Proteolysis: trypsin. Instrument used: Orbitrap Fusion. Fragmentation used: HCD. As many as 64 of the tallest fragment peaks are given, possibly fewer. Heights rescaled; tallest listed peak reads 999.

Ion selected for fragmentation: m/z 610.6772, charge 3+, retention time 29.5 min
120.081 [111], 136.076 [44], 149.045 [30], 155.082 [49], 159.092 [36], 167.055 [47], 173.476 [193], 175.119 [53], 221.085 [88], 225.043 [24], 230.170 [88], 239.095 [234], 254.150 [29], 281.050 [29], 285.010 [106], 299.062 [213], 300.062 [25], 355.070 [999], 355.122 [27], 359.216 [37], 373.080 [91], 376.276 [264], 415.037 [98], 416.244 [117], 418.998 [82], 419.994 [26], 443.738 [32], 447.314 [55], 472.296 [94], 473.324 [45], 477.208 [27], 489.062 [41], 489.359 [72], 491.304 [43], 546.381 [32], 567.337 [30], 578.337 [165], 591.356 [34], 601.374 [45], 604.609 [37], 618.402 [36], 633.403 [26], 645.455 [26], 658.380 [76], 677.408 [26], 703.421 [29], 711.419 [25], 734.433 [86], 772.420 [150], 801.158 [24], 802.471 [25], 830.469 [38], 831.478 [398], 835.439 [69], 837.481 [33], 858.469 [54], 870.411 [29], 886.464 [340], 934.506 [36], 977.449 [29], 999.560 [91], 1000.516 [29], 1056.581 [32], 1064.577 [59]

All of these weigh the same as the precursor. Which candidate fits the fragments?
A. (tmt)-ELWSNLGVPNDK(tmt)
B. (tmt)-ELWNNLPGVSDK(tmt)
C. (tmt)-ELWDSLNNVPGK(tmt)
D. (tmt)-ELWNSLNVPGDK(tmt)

(tmt)-ELWNNLPGVSDK(tmt), listed as B. The counts of b and y ions that match are 5 for A, 13 for B, 4 for C and 6 for D.

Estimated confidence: confident, 99%
Annotated peaks:
- y6, 831.478
- b5, 886.464
- y1, 376.276
- y3, 578.337
- b4, 772.420
- y6^2, 416.244
- b2, 472.296
- b6, 999.560
- whole tag, 230.170
- y5, 734.433
- b3, 658.380
- a5, 858.469
- y2, 491.304
- b1, 359.216
- imm W, 159.092
- int(PGV), 254.150
- y4, 677.408